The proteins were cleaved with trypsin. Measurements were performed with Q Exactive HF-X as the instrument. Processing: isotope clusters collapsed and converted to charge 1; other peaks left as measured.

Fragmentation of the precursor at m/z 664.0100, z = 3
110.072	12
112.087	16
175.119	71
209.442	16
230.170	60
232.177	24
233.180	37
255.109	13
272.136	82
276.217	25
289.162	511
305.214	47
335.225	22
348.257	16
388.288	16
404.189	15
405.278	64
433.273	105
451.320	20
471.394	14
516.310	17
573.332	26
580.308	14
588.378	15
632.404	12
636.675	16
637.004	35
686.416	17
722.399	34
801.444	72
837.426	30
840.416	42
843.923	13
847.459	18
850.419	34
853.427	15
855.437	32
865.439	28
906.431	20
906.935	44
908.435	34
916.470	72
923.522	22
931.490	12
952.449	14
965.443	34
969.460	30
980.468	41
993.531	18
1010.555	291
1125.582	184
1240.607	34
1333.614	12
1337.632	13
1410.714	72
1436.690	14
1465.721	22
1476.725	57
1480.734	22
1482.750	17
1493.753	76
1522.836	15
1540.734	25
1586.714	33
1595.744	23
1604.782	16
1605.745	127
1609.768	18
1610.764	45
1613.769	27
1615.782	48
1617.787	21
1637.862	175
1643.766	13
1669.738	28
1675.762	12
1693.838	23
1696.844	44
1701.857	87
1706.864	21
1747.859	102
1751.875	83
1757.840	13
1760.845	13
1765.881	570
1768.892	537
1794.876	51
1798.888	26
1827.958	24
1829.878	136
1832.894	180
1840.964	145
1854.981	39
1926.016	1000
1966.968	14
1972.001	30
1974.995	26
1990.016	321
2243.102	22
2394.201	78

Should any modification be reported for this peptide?
Yes. Modification list: a TMTpro tag on the N-terminus, oxidation on M2 and a TMTpro tag on K9.

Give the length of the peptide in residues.
The peptide has 12 residues.

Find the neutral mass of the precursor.
With 1.00728 as the proton mass, (m/z − 1.00728) × 3 = 1989.008 Da.

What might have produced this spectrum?
- [TMTpro]-QM[Oxidation]GIDDSSK[TMTpro]DNR, 0.99

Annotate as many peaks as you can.
289.162: y2 | 1990.016: prec | 1010.555: y6 | 1125.582: y7 | 1637.862: b10-CH4SO | 433.273: b1 | 1701.857: b10 | 272.136: y2-NH3 | 1493.753: y11-CH4SO | 801.444: b5-CH4SO | 916.470: b6-CH4SO | 1410.714: y10 | 175.119: y1 | 405.278: a1 | 305.214: intact tag | 980.468: b6 | 722.399: DSSK[TMTpro] internal | 1240.607: y8 | 865.439: b5 | 1798.888: b11-NH3 | 573.332: b3-CH4SO | 1540.734: y11-NH3 | 923.522: y5 | 993.531: y6-NH3 | 686.416: b4-CH4SO | 516.310: b2-CH4SO | 112.087: Imm-R-NH3 | 1522.836: b9-CH4SO | 404.189: y3 | 580.308: b2

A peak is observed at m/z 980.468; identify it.
Assignment for m/z 980.468: b6, i.e. the first 6 residues (QMGIDD), charge 1+.